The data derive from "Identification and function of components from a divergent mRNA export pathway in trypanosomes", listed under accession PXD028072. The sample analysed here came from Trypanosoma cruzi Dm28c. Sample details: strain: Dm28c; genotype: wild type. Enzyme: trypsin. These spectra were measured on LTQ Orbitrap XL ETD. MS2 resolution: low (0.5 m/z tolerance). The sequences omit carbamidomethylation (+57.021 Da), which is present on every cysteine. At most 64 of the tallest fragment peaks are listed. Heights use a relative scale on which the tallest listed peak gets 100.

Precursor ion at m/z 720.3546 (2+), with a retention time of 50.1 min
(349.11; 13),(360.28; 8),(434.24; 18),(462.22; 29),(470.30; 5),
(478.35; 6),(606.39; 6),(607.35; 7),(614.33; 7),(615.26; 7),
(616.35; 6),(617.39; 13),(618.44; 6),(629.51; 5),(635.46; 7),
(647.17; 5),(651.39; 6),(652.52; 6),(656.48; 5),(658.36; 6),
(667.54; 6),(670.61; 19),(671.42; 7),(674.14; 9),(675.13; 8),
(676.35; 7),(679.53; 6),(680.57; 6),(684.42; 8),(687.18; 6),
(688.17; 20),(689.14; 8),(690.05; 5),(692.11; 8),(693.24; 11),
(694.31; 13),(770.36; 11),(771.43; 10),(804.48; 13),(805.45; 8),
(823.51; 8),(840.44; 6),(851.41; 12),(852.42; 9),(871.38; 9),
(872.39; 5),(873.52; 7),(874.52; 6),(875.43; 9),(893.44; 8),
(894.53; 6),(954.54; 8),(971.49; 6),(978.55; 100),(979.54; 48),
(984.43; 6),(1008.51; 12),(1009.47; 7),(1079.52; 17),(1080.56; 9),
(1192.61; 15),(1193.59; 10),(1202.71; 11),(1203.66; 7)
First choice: SM(+15.99)NIPTYPMLTR, 90%
Modifications: oxidation on M2
Calculated monoisotopic mass: 1438.6949 Da
Bond coverage: 3 of 11
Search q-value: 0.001
Protein: Letm1 RBD domain-containing protein (TCDM_04206, V5DIA8)
Order not fixed by the main ion series: S1-N3, P5-Y7, P8-R12
Fragment annotation: 617.39 [y5] | 978.55 [y8] | 349.11 [b3] | 462.22 [b4] | 823.51 [b7] | 434.24 [a4] | 618.44 [y5 iso1] | 979.54 [y8 iso1]